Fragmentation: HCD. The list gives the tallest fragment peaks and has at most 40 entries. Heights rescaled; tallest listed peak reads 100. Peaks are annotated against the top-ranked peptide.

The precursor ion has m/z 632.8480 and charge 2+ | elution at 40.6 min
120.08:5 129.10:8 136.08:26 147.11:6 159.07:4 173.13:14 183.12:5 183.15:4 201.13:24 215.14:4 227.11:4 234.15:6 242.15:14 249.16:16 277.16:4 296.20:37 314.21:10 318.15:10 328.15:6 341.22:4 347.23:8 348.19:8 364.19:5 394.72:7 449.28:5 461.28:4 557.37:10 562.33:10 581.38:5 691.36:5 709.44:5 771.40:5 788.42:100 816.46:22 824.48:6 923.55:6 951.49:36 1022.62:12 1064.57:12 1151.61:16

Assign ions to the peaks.
- 147.11: y1
- 348.19: y3
- 461.28: y4
- 562.33: y5
- 788.42: y7
- 394.72: y7²⁺
- 951.49: y8
- 1064.57: y9
- 1151.61: y10
- 201.13: b2
- 314.21: b3
- 129.10: y1-H2O
- 771.40: y7-NH3
- 183.12: b2-H2O
- 296.20: b3-H2O
- 173.13: a2
- 215.14: internal TL
- 227.11: internal PE
- 249.16: internal IY-CO
- 277.16: internal IY
- 328.15: internal PET
- 364.19: internal SIY
- 136.08: immonium Y

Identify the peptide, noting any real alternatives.
ISIYPETLSNK (prob. 99%)

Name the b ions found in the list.
b2 and b3.